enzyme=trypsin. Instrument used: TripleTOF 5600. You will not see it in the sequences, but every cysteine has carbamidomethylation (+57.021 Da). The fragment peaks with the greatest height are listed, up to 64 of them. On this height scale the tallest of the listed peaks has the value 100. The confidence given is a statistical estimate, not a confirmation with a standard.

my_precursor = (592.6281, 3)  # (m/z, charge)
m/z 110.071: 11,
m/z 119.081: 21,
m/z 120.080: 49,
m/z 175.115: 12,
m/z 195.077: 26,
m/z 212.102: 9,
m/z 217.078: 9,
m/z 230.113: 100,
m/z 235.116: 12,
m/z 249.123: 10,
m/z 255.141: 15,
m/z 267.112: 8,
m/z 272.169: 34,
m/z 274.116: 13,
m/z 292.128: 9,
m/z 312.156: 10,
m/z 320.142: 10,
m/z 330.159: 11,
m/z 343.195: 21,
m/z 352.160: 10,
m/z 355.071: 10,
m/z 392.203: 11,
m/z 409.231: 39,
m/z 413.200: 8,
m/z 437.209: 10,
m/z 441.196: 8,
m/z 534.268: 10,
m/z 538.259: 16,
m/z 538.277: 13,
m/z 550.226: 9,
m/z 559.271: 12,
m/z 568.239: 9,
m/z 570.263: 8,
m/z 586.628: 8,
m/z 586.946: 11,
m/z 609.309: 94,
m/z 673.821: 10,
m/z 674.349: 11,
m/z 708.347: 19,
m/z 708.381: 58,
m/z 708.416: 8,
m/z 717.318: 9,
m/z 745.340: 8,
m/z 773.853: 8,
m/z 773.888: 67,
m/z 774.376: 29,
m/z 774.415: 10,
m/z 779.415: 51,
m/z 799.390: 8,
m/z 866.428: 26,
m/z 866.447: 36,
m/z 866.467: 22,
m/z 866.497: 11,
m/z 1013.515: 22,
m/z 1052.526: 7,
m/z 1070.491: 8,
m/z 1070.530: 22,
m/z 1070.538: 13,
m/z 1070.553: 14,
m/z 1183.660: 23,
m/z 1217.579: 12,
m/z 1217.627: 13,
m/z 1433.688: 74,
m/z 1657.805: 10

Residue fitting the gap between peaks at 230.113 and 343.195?
The difference is 113.082, which corresponds to leucine or isoleucine (L/I), residue mass 113.084.

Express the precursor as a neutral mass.
1774.862 Da, from (m/z − 1.00728) × 3.

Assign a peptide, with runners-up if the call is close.
TQLSEFGFSAVAEHPR
Conf.: 0.99

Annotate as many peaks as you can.
y2 272.17, y3 409.23, y4 538.28, y5 609.31, y6 708.38, y7 779.42, y8 866.45, y9 1013.52, y10 1070.54, y11 1217.63, y12++ 673.82, y13 1433.69, y14++ 773.89, b2 230.11, b3 343.20, b5 559.27, y2-NH3 255.14, y3-NH3 392.20, y10-H2O 1052.53, y13-H2O++ 708.35, y15-NH3 1657.81, b2-H2O 212.10, b4-NH3 413.20, b7-H2O 745.34, parent-H2O+++ 586.63, parent-NH3+++ 586.95, GFS-H2O internal 274.12, GFS internal 292.13, H immonium 110.07, F immonium 120.08